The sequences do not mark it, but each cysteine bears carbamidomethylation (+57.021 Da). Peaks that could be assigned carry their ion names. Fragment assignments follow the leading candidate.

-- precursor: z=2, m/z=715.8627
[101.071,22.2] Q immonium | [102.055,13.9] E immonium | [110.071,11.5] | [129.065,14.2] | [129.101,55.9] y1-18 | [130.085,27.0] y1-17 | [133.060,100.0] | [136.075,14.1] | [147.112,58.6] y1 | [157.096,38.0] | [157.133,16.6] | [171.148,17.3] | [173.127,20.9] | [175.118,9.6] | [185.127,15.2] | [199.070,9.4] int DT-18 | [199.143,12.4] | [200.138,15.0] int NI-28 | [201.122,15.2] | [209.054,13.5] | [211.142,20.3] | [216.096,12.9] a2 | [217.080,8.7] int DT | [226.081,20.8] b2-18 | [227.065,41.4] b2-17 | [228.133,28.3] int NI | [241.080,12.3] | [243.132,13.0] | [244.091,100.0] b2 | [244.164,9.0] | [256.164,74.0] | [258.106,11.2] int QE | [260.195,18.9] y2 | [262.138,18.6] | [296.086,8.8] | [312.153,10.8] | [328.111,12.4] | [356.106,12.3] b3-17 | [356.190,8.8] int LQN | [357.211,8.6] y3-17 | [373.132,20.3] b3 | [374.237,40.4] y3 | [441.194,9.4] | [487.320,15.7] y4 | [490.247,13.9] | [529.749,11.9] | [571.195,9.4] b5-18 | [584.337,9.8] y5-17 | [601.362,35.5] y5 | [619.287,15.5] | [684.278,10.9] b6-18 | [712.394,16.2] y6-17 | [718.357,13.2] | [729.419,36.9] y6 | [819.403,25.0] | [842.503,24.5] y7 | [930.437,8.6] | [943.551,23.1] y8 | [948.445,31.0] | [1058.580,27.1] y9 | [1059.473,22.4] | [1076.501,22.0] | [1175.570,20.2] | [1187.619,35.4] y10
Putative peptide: DQEDTLQNINIK
Match confidence: 0.99
Modified residues: none; Explained intensity: 54%; Species: Sparus aurata; Precursor neutral mass: 1429.711 Da

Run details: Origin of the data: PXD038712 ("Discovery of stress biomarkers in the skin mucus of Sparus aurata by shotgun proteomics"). Sample source (organism): Sparus aurata. Sample details: material: skin mucus; treatment: hypoxia. Protease used: trypsin. Tandem mass spectra were obtained on Q Exactive.